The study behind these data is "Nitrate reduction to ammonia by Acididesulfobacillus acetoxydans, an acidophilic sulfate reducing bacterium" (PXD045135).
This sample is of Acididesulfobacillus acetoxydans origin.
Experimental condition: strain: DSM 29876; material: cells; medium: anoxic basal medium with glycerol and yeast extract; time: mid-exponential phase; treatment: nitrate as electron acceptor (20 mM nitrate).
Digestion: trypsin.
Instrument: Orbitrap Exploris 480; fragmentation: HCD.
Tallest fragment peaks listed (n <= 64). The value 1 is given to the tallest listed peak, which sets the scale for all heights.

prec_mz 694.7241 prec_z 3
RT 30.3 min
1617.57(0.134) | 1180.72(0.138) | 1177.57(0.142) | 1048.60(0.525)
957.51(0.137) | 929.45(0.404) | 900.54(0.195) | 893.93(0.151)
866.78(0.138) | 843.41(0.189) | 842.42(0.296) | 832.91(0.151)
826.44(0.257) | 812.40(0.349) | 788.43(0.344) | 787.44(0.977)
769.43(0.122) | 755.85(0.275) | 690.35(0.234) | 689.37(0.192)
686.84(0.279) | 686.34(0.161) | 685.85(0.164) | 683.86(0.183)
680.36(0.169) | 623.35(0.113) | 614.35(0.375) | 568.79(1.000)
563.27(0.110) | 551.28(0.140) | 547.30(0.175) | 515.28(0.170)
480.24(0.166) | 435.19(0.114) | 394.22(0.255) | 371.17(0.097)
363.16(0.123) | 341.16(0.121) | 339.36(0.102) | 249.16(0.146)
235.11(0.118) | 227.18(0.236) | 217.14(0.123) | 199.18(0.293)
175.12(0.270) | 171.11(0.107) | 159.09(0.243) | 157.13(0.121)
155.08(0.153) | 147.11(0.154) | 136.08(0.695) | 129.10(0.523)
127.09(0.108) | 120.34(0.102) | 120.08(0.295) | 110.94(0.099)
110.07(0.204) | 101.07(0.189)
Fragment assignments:
787.44,y8
129.10,y1-H2O
614.35,b6
826.44,b8
394.22,y8^2+
900.54,y9
547.30,b11-H2O^2+
515.28,b5
147.11,y1
769.43,y8-H2O
Peptide: SGKEIVPDLATALPTITNGGK - 90%
PTMs: none; Calculated monoisotopic mass: 2081.1368 Da; Matched intensity: 24%; Backbone bonds with an ion: 6 of 20; Species: Acididesulfobacillus acetoxydans; Observed mass: 2081.150 Da